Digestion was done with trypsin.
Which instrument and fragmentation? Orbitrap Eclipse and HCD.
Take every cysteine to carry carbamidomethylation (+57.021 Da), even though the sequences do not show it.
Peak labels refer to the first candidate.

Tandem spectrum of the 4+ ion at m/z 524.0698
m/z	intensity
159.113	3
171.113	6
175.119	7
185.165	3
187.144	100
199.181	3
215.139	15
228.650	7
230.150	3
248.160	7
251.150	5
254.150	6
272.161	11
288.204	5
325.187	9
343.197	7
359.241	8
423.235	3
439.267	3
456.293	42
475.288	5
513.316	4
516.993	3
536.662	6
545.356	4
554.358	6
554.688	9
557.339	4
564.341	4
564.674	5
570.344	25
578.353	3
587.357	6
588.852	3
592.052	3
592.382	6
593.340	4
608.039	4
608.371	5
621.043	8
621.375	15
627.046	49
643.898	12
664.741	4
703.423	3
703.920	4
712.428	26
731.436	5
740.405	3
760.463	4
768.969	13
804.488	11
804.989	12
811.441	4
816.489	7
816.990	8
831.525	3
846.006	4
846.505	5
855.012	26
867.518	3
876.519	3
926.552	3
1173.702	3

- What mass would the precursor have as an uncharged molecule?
  Subtract 1.00728 from the m/z and multiply the result by 4: 2092.250 Da.

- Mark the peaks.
  y2 +TK = 248.16, y11 = 1173.70, y11(2+) = 587.36, y12(2+) +I = 643.90, y13(2+) +H = 712.43, y13(3+) = 475.29, y14(2+) +L = 768.97, y15(2+) +A = 804.49, y15(3+) = 536.66, y16(2+) +T = 855.01, y16(3+) = 570.34, y17(3+) +I = 608.04, y18(3+) +G = 627.05, y19(3+) +L = 664.74, b2 +TL = 215.14, b3 +G = 272.16, y2-H2O = 230.15, y11-H2O(2+) = 578.35, y13-H2O(2+) = 703.42, y13-NH3(2+) = 703.92, y14-NH3(2+) = 760.46, y16-H2O(2+) = 846.01, y16-NH3(2+) = 846.51, b3-H2O = 254.15, a2 = 187.14, LG internal = 171.11, LH internal = 251.15, GITA internal = 343.20, TALH internal = 423.24, y17(3+) M+1 = 608.37, y15(2+) M+1 = 804.99

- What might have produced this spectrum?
  TLGITALHIKLRATGGNKTK (0.99)

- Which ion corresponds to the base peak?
  At m/z 187.144: a2, corresponding to the first 2 residues (TL), charge 1+, minus CO.

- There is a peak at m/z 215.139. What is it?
  For m/z 215.139, the assignment is b2: the first 2 residues (TL), charge 1+.

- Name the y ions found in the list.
  y2, y11, y12, y13, y14, y15, y16, y17, y18 and y19.

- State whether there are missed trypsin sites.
  3 left uncut: after K10, R12 and K18.